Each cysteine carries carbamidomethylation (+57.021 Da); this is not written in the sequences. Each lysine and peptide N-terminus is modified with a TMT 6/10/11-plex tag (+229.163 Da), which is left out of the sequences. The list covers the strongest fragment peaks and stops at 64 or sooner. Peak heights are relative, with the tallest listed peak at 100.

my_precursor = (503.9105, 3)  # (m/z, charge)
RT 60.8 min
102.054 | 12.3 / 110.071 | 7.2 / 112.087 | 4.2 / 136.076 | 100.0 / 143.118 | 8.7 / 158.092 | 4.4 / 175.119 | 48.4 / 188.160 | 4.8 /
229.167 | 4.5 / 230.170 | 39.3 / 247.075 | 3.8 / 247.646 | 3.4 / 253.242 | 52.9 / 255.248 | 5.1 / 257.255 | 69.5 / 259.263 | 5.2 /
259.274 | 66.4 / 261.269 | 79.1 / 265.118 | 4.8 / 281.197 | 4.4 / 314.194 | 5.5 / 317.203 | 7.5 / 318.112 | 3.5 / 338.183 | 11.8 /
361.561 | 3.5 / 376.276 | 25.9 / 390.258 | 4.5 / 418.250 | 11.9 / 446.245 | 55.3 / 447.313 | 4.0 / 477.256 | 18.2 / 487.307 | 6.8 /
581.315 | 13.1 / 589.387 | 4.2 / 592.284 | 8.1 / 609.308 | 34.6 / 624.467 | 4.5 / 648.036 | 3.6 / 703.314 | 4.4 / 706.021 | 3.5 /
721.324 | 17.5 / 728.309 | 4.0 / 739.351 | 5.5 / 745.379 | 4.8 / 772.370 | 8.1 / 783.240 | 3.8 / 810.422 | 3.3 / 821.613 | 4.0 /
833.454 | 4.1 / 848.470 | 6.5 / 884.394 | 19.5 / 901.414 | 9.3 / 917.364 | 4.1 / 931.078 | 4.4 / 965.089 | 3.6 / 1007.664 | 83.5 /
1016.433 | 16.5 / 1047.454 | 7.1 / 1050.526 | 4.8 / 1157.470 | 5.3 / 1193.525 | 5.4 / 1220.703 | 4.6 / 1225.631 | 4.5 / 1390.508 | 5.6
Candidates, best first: {"SEYYEDYRR": 0.99}
PTMs: only the fixed ones; Calculated mass: 1508.7099 Da; Precursor mass error: -0.1 ppm; Share of listed intensity explained: 45%; Bond coverage: 7 of 8; Protein match: non-specific serine/threonine protein kinase (MGAL_10B038689, A0A8B6E8L2); Residues: 534-542; Order not shown by the fragments: Y7-R8
Interpreted peaks:
- 175.119: y1
- 247.646: y3^2+
- 1193.525: y8
- 317.203: b1
- 446.245: b2
- 609.308: b3
- 772.370: b4
- 901.414: b5
- 1016.433: b6
- 158.092: y1-17
- 314.194: y2-17
- 477.256: y3-17
- 592.284: y4-17
- 721.324: y5-17
- 884.394: y6-17
- 1047.454: y7-17
- 418.250: a2
- 581.315: a3
- 102.054: imm. E
- 112.087: imm. R-17
- 136.076: imm. Y
- 230.170: cleaved tag

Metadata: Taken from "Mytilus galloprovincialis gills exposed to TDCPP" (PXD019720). Organism: Mytilus galloprovincialis. The sample: run type: fraction series; material: gills; mixed conditions: control, solvent control (acetone) and TDCPP 10 µg/L at 7 and 28 days; extract: high pH reversed-phase peptide fraction; fraction: fraction 2. Digestion enzyme: trypsin. Analysis was carried out on LTQ Orbitrap Elite.